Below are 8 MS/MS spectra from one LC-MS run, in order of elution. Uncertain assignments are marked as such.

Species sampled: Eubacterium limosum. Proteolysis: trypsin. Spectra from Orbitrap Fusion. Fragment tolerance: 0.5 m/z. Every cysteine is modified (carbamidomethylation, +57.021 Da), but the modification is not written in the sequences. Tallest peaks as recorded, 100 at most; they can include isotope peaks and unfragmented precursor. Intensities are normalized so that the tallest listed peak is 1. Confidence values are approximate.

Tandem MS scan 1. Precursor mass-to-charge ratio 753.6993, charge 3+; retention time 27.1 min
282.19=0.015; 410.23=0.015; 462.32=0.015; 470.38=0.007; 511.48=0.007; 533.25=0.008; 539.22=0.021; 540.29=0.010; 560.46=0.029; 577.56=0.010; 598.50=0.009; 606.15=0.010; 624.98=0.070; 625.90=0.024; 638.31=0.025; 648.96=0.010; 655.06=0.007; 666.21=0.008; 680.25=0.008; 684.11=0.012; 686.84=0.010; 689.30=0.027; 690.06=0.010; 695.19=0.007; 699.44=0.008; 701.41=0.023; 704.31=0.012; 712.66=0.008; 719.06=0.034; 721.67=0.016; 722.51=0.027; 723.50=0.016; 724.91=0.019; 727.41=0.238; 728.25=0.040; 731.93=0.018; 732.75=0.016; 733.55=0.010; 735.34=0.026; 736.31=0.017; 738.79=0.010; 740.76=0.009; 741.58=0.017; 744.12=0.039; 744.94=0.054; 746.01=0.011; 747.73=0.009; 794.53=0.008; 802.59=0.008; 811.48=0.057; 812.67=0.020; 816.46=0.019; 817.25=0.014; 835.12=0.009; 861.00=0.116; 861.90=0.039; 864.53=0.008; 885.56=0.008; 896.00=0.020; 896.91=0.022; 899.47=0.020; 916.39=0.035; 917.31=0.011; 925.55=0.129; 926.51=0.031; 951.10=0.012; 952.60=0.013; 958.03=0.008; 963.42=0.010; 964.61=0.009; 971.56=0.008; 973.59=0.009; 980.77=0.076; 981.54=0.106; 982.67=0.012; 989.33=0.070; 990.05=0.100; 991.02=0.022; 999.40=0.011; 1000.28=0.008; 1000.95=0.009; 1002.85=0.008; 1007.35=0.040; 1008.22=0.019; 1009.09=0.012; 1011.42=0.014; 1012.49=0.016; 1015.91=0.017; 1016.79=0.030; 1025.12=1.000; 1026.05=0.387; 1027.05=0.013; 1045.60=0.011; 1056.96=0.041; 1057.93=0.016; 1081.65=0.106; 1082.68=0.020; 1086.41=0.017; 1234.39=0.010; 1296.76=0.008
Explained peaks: 539.22 (b5); 560.46 (y9++); 624.98 (y10++); 638.31 (b6); 689.30 (y11++); 701.41 (y6-H2O); 722.51 (b12++); 735.34 (b7-H2O); 744.94 (y12-H2O++); 811.48 (y13++); 861.00 (y14++); 899.47 (b15++); 916.39 (y15-H2O++); 925.55 (y15++); 989.33 (y16++); 1025.12 (y17++); 1056.96 (b18++); 1081.65 (y18++)
Proposed sequence: PIAQEVDEEERFPQETVDK
Match probability: 99%
PTMs: none
Elemental formula: C97H151N25O37
Protein's organism: Eubacterium limosum

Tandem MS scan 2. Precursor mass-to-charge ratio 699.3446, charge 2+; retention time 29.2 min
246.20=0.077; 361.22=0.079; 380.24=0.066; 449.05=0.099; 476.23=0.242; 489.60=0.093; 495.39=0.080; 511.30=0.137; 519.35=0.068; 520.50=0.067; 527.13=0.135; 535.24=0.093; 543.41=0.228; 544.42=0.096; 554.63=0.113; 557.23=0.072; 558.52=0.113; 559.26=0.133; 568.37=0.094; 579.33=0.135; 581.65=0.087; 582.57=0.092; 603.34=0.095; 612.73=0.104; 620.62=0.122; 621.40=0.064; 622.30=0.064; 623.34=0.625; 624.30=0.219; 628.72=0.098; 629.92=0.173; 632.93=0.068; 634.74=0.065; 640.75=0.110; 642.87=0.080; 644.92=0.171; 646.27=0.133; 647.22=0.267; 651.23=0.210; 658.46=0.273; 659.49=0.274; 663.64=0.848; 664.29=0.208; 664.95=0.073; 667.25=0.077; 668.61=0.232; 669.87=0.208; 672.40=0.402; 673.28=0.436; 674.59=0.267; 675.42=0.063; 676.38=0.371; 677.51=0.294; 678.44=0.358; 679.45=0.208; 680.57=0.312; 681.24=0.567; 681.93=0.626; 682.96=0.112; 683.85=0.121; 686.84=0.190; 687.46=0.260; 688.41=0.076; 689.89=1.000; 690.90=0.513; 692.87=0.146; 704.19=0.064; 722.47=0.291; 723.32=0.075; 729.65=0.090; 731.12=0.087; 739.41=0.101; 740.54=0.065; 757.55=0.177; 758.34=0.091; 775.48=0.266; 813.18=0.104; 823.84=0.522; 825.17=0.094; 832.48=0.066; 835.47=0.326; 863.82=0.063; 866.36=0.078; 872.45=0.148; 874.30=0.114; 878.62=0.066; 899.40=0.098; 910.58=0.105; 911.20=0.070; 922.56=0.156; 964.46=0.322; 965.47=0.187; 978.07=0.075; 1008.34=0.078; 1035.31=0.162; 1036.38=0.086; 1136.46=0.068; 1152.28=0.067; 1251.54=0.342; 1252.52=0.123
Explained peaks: 246.20 (y2); 361.22 (y3); 476.23 (y4); 623.34 (y5); 624.30 (y5 isotope); 658.46 (b7-H2O); 676.38 (b7); 689.89 (precursor-H2O++); 722.47 (y6); 723.32 (y6 isotope); 775.48 (b8); 835.47 (y7); 922.56 (b9); 964.46 (y8); 965.47 (y8 isotope); 1136.46 (y10); 1251.54 (b12); 1252.52 (b12 isotope)
Proposed sequence: SSSTAELVFN[Deamidated]DVK
Match probability: 98%
PTMs: deamidation on N10
Elemental formula: C60H96N14O24

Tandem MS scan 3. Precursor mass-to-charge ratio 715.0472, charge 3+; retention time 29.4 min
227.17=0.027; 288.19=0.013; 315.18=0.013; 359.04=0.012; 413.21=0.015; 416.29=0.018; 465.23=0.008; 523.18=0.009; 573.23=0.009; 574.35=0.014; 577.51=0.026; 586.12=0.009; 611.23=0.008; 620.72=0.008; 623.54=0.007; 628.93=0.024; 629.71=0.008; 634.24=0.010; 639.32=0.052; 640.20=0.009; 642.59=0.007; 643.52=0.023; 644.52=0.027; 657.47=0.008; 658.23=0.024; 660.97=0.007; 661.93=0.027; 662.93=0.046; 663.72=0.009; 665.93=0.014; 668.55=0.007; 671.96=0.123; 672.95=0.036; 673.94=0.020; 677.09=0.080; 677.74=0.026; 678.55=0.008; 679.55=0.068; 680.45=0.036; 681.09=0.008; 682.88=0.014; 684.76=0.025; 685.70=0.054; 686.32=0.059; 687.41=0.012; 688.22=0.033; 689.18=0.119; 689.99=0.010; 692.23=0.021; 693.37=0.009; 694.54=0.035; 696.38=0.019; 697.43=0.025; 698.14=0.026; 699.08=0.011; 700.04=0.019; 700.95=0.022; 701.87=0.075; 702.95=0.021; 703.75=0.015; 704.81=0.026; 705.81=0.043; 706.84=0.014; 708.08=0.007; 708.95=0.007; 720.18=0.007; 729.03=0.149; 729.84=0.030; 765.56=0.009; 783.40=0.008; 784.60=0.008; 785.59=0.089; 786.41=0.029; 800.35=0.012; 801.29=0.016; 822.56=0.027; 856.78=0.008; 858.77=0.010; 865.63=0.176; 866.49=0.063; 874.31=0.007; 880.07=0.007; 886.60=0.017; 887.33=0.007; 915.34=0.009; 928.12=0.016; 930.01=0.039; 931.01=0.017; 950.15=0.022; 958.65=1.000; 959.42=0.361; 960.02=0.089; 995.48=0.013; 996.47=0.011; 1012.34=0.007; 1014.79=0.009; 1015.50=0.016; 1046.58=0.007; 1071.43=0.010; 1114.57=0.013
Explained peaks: 227.17 (b2); 671.96 (y12++); 686.32 (b6); 687.41 (b6 isotope); 729.03 (y13++); 785.59 (y14++); 865.63 (y15++); 930.01 (y16++); 958.65 (y17++)
Proposed sequence: IIGECINPTTNAALKEELR with an M+1 precursor
Match probability: 99%
PTMs: only the fixed ones
Elemental formula: C91H156N26O31S

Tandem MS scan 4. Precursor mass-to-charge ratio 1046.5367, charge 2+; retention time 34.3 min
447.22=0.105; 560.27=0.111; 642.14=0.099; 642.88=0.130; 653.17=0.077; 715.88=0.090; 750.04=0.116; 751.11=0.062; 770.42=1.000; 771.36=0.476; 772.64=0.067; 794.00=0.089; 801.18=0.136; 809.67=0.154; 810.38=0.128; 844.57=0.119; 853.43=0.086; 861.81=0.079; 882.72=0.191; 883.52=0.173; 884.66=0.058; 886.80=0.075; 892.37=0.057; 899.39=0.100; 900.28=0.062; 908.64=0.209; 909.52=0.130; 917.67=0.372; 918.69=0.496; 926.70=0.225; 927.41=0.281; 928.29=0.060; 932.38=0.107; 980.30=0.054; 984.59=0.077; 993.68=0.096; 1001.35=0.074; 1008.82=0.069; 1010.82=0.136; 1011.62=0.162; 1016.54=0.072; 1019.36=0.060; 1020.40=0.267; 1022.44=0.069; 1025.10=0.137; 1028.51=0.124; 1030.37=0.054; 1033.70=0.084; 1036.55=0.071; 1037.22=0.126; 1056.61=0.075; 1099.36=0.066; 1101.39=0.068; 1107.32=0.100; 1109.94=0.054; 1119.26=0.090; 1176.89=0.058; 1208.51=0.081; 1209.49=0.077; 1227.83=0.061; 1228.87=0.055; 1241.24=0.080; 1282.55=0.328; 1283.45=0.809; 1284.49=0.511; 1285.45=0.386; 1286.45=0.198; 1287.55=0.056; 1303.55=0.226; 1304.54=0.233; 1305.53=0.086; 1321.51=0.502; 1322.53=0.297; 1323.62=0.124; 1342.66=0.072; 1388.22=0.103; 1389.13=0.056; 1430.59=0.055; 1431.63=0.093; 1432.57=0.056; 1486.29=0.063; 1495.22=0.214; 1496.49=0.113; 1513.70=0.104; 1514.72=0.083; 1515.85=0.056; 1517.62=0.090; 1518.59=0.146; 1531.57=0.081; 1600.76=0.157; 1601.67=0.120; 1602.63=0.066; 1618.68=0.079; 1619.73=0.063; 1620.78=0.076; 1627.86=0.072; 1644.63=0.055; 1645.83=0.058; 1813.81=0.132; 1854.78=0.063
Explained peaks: 447.22 (y5); 560.27 (y6 or b5-H2O); 770.42 (y8); 771.36 (y8 isotope); 801.18 (y16++); 882.72 (y17++); 984.59 (y10); 1037.22 (precursor-H2O++); 1107.32 (b10); 1208.51 (b11); 1227.83 (y12); 1228.87 (y12 isotope); 1303.55 (b12-H2O); 1304.54 (b12-NH3); 1305.53 (b12-NH3 isotope); 1321.51 (b12); 1322.53 (b12 isotope); 1342.66 (y13); 1513.70 (y15 or b14-H2O); 1531.57 (b14); 1600.76 (y16); 1601.67 (y16 isotope); 1627.86 (b15-NH3); 1644.63 (b15); 1645.83 (b15 isotope); 1813.81 (b17-NH3)
Proposed sequence: LDVYSGNDDQTLPILSVGGK with an M+1 precursor
Match probability: 99%
PTMs: none
Elemental formula: C91H147N23O33

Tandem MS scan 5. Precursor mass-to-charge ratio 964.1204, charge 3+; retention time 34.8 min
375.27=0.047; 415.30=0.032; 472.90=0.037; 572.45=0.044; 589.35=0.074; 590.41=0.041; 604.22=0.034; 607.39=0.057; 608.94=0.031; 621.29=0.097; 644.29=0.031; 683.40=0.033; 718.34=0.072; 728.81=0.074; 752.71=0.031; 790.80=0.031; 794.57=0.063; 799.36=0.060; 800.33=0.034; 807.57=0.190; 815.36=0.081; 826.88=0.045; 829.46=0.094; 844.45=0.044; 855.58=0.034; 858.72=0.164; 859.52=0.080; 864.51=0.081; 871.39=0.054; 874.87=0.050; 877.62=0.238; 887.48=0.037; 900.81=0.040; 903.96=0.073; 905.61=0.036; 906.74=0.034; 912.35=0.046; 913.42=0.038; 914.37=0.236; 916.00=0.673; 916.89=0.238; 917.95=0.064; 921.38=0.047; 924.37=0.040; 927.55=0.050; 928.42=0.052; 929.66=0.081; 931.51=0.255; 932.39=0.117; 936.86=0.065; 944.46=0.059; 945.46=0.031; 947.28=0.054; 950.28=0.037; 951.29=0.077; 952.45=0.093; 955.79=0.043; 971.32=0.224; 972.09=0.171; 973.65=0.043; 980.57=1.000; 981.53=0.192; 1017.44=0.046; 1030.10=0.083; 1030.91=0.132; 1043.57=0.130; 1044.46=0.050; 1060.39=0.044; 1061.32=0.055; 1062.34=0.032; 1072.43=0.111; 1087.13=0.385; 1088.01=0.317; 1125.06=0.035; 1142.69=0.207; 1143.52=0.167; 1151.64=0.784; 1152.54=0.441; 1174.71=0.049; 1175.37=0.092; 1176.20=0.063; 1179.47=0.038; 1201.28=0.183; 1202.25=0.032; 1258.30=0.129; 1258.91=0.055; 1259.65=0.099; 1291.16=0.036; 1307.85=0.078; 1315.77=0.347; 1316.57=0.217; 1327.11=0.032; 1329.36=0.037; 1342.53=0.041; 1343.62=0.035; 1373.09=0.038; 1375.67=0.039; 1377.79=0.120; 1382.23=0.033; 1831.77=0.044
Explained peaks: 375.27 (b3); 589.35 (b5); 621.29 (y5); 815.36 (b7-NH3); 829.46 (y7); 858.72 (y15++); 877.62 (y23+++); 914.37 (b8-NH3); 916.00 (y16++); 931.51 (b8); 932.39 (b8 isotope); 944.46 (y8); 945.46 (y8 isotope); 980.57 (y17++); 1030.10 (y18++); 1043.57 (y9); 1044.46 (y9 isotope); 1060.39 (b9); 1087.13 (y19++); 1142.69 (y20-H2O++); 1151.64 (y20++); 1175.37 (b10 or b21-H2O++); 1201.28 (y21++); 1315.77 (y23++); 1342.53 (y12); 1343.62 (y12 isotope)
Proposed sequence: FINDVENVEN[Deamidated]EMLEGIVDAHPDYVK
Match probability: 60%

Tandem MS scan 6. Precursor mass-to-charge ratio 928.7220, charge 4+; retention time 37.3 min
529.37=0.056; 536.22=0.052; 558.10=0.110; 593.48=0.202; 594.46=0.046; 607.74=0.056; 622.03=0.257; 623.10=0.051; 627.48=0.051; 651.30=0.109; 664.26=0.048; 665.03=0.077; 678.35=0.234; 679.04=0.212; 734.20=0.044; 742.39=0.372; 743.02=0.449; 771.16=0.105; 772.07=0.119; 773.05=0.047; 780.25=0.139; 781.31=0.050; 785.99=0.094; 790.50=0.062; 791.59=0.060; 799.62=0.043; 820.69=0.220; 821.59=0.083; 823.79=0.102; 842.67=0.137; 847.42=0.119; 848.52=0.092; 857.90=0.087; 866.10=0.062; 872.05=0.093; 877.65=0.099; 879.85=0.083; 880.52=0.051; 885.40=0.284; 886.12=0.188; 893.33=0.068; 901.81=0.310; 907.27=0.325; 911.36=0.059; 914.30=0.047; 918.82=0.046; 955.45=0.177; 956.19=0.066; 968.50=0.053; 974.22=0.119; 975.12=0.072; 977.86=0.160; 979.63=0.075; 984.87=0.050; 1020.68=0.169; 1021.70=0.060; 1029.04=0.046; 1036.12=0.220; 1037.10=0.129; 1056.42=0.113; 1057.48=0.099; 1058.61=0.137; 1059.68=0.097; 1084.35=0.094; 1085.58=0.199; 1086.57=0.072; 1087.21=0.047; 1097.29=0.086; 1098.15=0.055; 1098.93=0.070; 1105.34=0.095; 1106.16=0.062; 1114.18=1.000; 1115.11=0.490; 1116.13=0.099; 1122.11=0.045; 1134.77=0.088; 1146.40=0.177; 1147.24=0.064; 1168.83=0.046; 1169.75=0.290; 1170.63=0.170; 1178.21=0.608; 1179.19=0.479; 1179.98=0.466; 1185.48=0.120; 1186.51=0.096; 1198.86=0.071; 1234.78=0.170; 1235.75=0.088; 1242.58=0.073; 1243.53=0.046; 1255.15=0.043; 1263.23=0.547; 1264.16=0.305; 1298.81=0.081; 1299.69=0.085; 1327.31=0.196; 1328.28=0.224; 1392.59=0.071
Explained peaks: 536.22 (y4); 558.10 (b10++); 593.48 (b11++ or y9++); 622.03 (b12++); 627.48 (b5); 651.30 (y5); 678.35 (b13++); 742.39 (b14++); 771.16 (b15++); 780.25 (y6); 781.31 (y6 isotope); 785.99 (y20+++); 790.50 (b6); 820.69 (b16++); 842.67 (y22+++ or b24+++); 847.42 (b7); 872.05 (y14++); 877.65 (b17++); 955.45 (y26+++); 1036.12 (y17++); 1056.42 (y8); 1084.35 (b21++); 1085.58 (y18++); 1114.18 (y19++); 1134.77 (b22++); 1178.21 (y20++); 1185.48 (y9); 1186.51 (y9 isotope); 1198.86 (b23++); 1234.78 (y21++); 1242.58 (b12); 1243.53 (b12 isotope); 1263.23 (y22++ or b24++); 1298.81 (y23++); 1327.31 (y24++)
Proposed sequence: RFLPLYGPLGAGIQGVNVDAQTKEEEFEDDFVR with an M+2 precursor
Match probability: 98%
PTMs: none
Elemental formula: C167H253N43O53

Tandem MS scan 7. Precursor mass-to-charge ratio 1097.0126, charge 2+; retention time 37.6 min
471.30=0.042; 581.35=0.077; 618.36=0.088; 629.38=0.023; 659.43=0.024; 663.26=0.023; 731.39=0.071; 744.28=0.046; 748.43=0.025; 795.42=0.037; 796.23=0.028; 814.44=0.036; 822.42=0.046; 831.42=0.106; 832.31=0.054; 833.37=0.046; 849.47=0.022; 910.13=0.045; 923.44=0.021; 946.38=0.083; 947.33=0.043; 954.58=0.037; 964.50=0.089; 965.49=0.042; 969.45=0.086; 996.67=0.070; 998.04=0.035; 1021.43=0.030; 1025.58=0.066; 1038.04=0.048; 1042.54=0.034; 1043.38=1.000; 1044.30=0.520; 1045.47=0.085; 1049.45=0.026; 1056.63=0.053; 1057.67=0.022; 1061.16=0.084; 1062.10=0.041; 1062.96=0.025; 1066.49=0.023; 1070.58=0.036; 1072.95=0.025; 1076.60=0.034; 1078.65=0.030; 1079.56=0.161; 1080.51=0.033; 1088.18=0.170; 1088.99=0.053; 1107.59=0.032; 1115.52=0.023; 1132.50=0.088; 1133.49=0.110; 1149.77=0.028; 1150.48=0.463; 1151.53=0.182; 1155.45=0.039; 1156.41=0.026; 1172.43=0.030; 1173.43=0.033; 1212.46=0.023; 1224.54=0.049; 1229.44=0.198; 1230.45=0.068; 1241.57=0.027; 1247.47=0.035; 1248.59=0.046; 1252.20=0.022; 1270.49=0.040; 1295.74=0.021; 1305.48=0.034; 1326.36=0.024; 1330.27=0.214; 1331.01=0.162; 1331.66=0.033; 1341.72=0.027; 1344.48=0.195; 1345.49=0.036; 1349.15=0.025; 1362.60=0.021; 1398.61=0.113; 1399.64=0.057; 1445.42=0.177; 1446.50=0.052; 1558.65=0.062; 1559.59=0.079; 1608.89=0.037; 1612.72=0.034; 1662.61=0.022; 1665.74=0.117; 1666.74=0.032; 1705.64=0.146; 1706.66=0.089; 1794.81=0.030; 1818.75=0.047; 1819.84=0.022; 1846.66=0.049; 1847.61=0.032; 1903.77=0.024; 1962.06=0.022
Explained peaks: 471.30 (b4-NH3); 581.35 (y5); 618.36 (b5-NH3); 731.39 (b6-NH3); 744.28 (y6); 748.43 (b6); 831.42 (b7-H2O or y7); 849.47 (b7); 946.38 (y8); 964.50 (b8); 965.49 (b8 isotope); 1021.43 (b9); 1043.38 (y9); 1044.30 (y9 isotope); 1088.18 (precursor-H2O++); 1132.50 (b10-H2O); 1133.49 (b10-NH3); 1150.48 (b10); 1151.53 (b10 isotope); 1155.45 (y10-NH3); 1156.41 (y10-NH3 isotope); 1172.43 (y10); 1212.46 (y11-NH3); 1229.44 (y11); 1344.48 (y12); 1362.60 (b12); 1445.42 (y13); 1446.50 (y13 isotope); 1558.65 (y14); 1612.72 (b14); 1705.64 (y15); 1706.66 (y15 isotope); 1818.75 (y16); 1819.84 (y16 isotope); 1903.77 (b17)
Proposed sequence: QFVIFLTDGEPN[Deamidated]SYSGFDR
Match probability: 98%
PTMs: deamidation on N12
Elemental formula: C100H141N23O33

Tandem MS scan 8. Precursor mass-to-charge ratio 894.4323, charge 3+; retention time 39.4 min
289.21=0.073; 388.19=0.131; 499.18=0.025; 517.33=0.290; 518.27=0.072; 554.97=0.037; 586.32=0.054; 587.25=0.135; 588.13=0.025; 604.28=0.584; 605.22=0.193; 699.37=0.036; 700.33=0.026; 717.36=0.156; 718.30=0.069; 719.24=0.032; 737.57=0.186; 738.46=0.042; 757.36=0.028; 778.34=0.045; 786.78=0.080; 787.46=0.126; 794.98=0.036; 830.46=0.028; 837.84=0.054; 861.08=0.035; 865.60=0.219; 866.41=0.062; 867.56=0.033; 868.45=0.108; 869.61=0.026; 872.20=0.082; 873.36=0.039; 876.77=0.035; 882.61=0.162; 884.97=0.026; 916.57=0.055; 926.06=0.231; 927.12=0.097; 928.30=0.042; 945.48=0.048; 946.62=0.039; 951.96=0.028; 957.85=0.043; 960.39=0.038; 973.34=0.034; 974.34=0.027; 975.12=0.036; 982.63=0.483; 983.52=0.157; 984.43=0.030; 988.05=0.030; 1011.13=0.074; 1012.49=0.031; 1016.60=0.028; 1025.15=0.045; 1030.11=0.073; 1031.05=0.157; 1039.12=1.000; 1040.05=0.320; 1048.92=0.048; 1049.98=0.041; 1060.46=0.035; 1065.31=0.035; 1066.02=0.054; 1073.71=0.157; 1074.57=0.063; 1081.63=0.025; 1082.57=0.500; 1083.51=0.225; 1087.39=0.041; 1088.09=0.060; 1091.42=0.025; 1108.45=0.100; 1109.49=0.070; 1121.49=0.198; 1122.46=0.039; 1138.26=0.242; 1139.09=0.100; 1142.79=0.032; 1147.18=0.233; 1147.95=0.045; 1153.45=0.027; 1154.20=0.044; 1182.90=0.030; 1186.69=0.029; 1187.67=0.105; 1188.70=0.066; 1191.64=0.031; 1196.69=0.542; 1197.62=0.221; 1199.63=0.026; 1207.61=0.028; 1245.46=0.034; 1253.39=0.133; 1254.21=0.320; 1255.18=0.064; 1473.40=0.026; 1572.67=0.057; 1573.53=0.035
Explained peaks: 289.21 (y2); 388.19 (y3); 517.33 (y4); 518.27 (y4 isotope); 586.32 (y5-H2O); 587.25 (y5-NH3); 588.13 (y5-NH3 isotope); 604.28 (y5); 605.22 (y5 isotope); 699.37 (y6-H2O); 717.36 (y6); 718.30 (y6 isotope); 737.57 (b13++); 830.46 (y7); 868.45 (b15++); 926.06 (b16++); 945.48 (y8); 982.63 (b17++); 1039.12 (b18++); 1073.71 (b19-H2O++); 1082.57 (b19++); 1108.45 (y9); 1109.49 (y9 isotope); 1138.26 (b20-H2O++); 1147.18 (b20++); 1187.67 (b21-H2O++); 1191.64 (y20++); 1196.69 (b21++); 1207.61 (y10); 1253.39 (b22++); 1572.67 (b14); 1573.53 (b14 isotope)
Proposed sequence: NAIDEMELDNKEAVYDLLSEVNR with an M+1 precursor
Match probability: 99%
PTMs: none
Elemental formula: C113H182N30O43S